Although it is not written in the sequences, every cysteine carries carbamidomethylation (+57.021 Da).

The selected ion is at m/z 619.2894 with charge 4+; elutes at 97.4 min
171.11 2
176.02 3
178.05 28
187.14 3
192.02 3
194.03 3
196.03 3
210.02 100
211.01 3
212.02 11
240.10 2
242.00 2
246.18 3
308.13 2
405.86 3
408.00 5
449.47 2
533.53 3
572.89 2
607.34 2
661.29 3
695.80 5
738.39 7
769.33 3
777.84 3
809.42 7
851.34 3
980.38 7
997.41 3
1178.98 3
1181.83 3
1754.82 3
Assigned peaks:
y2: 246.18
y5: 607.34
b11++: 661.29
b12-H2O++: 695.80
y6: 738.39
b13++: 769.33
y7: 809.42
b6: 851.34
b7: 980.38
Sequence: FREECEEKGGVSEQAMDFVVK - good
Modifications: only the fixed ones
Monoisotopic mass: 2473.1254 Da
Precursor error: +1.3 ppm
Share of listed intensity explained: 17%
Bonds covered: 8 of 20
Observed mass: 2473.128 Da
Order not fixed by the main ion series: F1-E6, K8-V11, S12-E13, D17-V19, V20-K21

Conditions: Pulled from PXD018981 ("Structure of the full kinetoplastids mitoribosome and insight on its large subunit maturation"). Species listed for the study: Leishmania tarentolae and Trypanosoma cruzi cruzi. The digesting enzyme was trypsin. Instrument for these spectra: Q Exactive.